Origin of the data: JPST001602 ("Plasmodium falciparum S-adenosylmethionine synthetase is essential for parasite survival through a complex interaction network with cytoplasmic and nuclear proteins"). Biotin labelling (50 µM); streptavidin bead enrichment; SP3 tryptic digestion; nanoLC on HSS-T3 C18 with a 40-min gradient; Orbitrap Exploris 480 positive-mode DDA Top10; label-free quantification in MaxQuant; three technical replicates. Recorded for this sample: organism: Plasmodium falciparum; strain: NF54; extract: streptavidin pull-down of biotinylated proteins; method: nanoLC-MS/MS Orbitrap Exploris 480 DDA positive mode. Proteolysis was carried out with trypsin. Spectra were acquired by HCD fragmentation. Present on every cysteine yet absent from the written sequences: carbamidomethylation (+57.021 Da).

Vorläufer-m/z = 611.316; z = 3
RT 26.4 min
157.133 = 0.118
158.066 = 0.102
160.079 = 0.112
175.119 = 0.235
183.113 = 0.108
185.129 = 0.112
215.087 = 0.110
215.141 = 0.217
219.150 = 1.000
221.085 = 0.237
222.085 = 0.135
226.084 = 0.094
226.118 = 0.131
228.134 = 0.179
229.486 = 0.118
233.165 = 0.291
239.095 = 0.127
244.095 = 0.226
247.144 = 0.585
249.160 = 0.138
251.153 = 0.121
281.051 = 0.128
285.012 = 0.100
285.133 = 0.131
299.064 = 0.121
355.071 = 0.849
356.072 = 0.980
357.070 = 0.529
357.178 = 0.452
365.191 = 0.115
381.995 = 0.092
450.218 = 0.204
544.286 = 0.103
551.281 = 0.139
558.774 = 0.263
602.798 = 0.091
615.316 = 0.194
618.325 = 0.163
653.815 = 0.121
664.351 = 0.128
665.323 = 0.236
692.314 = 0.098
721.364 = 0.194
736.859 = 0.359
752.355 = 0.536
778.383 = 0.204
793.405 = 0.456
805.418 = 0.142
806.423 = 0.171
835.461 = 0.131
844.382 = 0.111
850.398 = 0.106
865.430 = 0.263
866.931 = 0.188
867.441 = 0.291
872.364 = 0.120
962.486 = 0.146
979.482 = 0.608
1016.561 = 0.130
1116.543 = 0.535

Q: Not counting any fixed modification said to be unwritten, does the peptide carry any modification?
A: No modification to report.

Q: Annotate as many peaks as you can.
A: 175.119: y1, 551.281: y5, 665.323: y6, 752.355: y7, 865.430: y8, 979.482: y9, 1116.543: y10, 558.774: y10^2+, 615.316: y11^2+, 736.859: y13^2+, 793.405: y14^2+, 866.931: y15^2+, 247.144: b2, 219.150: a2, 357.178: int INE, 365.191: int LHN, 867.441: y15^2+ isotope

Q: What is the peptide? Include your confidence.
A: VFINELHNISNTSSTR, 0.99